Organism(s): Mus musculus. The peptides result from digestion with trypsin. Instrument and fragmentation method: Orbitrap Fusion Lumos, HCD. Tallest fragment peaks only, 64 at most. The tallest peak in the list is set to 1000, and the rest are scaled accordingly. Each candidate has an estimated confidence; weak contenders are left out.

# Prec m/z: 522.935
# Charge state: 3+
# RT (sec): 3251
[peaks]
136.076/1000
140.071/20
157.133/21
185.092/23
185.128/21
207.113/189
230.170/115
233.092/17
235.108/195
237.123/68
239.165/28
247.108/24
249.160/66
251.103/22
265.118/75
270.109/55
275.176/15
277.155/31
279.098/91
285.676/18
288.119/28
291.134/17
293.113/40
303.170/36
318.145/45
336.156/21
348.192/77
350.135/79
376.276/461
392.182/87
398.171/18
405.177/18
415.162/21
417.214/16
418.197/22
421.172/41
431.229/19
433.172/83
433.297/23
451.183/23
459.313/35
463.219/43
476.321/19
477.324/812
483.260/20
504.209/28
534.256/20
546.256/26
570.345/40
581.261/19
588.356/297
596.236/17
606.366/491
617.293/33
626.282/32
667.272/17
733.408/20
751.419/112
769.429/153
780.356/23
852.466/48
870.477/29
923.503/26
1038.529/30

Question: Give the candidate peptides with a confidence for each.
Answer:
  YALYDATYETK(+229.16): secure

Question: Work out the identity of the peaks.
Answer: 136.08 immonium Y; 157.13 internal-AL-CO; 185.13 internal-AL; 207.11 a2; 230.17 cleaved tag; 235.11 b2; 237.12 internal-TY-CO; 239.17 y2++; 247.11 internal-TY-H2O; 249.16 internal-LY-CO; 251.10 internal-YD-CO; 265.12 internal-TY; 270.11 internal-DAT-H2O; 277.16 internal-LY; 279.10 internal-YD; 288.12 internal-DAT; 293.11 internal-YE; 318.15 internal-ATY-H2O; 336.16 internal-ATY; 348.19 b3; 350.14 internal-YDA; 376.28 y1; 392.18 internal-LYD; 451.18 internal-YDAT; 459.31 y2-H2O; 463.22 internal-ALYD; 477.32 y2; 588.36 y3-H2O; 606.37 y3; 626.28 b5; 751.42 y4-H2O; 769.43 y4; 780.36 b7-H2O; 852.47 y5-H2O; 870.48 y5; 923.50 y6-H2O; 1038.53 y7-H2O

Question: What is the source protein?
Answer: Cofilin-1 (Cfl1, P18760), residues 82 to 92 (other genes whose proteins hold it: 1).

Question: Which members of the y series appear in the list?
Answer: y1, y2, y3, y4 and y5.

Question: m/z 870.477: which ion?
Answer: m/z 870.477 is assigned as y5, that is, the last 5 residues (TYETK), charge 1+.